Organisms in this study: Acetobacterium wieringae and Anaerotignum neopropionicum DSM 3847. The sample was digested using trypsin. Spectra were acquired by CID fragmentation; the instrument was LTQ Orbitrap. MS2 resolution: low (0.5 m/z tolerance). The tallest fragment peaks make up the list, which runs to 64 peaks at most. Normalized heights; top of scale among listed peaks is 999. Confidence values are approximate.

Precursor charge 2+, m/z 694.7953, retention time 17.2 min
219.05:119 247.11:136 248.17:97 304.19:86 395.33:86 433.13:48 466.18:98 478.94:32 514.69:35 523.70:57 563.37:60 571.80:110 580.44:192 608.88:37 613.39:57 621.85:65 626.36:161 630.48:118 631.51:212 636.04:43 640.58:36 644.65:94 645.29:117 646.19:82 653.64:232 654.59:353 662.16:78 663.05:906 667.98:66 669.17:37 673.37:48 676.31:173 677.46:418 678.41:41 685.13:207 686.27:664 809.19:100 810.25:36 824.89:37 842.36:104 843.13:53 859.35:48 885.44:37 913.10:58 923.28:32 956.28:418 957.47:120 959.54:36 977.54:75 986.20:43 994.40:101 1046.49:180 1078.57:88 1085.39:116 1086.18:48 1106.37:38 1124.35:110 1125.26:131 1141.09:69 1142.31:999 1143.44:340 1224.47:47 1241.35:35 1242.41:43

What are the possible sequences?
{"M[Oxidation]VGENM[Oxidation]DNAFTK": "99%"}

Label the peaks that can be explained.
219.05 [a2], 247.11 [b2], 304.19 [b3], 395.33 [y3], 433.13 [b4], 466.18 [y4], 478.94 [y8 2+], 571.80 [y10 2+], 580.44 [y5], 676.31 [b6-H2O], 686.27 [prec-H2O 2+], 809.19 [b7], 810.25 [b7 iso1], 842.36 [y7], 923.28 [b8], 956.28 [y8], 957.47 [y8 iso1], 994.40 [b9], 1085.39 [y9], 1124.35 [b10-NH3 or y10-H2O], 1142.31 [y10], 1143.44 [y10 iso1], 1242.41 [b11]

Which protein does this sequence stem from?
Phosphoglucomutase (LNN31_01180, A0ABY6HFD0, Acetobacterium wieringae), residues 201 to 212; it is shared, with other genes numbering 2.

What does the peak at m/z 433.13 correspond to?
That peak, m/z 433.13, is b4: the first 4 residues (MVGE), charge 1+.

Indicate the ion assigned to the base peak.
The identity of the m/z 1142.31 peak is y10: the last 10 residues (GENMDNAFTK), charge 1+.

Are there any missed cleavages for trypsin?
Zero missed sites.